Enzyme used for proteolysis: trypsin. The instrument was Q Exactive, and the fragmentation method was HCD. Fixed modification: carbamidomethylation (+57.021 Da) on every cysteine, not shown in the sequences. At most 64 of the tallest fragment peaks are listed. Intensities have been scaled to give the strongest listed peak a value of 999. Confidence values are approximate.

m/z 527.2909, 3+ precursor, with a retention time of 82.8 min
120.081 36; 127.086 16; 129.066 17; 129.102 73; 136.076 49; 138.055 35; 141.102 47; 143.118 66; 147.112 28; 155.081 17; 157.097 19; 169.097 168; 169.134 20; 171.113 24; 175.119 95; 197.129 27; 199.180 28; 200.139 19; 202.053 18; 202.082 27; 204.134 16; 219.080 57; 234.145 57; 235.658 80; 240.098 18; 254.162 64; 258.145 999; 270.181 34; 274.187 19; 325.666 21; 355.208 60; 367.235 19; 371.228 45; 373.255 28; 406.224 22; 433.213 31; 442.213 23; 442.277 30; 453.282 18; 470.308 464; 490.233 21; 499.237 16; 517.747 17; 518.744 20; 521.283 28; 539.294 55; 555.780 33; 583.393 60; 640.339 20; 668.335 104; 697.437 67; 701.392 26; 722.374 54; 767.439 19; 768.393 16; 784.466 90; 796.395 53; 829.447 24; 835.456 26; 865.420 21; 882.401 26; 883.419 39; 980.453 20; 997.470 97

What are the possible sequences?
RPTPSEQSNLPVVR
Chance of being right: 99%
Other contenders: none

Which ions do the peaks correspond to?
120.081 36 [unknown]; 127.086 16 [unknown]; 129.066 17 [unknown]; 129.102 73 [unknown]; 136.076 49 [unknown]; 138.055 35 [unknown]; 141.102 47 [unknown]; 143.118 66 [unknown]; 147.112 28 [unknown]; 155.081 17 [unknown]; 157.097 19 [unknown]; 169.097 168 [unknown]; 169.134 20 [int PV-28]; 171.113 24 [unknown]; 175.119 95 [y1]; 197.129 27 [int PV]; 199.180 28 [unknown]; 200.139 19 [unknown]; 202.053 18 [unknown]; 202.082 27 [int SN]; 204.134 16 [unknown]; 219.080 57 [unknown]; 234.145 57 [unknown]; 235.658 80 [y4^2]; 240.098 18 [unknown]; 254.162 64 [b2]; 258.145 999 [unknown]; 270.181 34 [unknown]; 274.187 19 [y2]; 325.666 21 [b6-18^2]; 355.208 60 [b3]; 367.235 19 [unknown]; 371.228 45 [unknown]; 373.255 28 [y3]; 406.224 22 [unknown]; 433.213 31 [b8-18^2]; 442.213 23 [b8^2]; 442.277 30 [unknown]; 453.282 18 [y4-17]; 470.308 464 [y4]; 490.233 21 [b9-18^2]; 499.237 16 [b9^2]; 517.747 17 [unknown]; 518.744 20 [unknown]; 521.283 28 [y9^2]; 539.294 55 [b5]; 555.780 33 [b10^2]; 583.393 60 [y5]; 640.339 20 [a6]; 668.335 104 [b6]; 697.437 67 [y6]; 701.392 26 [unknown]; 722.374 54 [unknown]; 767.439 19 [y7-17]; 768.393 16 [unknown]; 784.466 90 [y7]; 796.395 53 [b7]; 829.447 24 [unknown]; 835.456 26 [unknown]; 865.420 21 [b8-18]; 882.401 26 [unknown]; 883.419 39 [b8]; 980.453 20 [unknown]; 997.470 97 [b9]

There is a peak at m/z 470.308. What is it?
m/z 470.308 is labelled y4, which refers to the last 4 residues (PVVR), charge 1+.

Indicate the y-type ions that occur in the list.
y1, y2, y3, y4, y5, y6, y7 and y9.

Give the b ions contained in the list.
b2, b3, b5, b6, b7, b8, b9 and b10.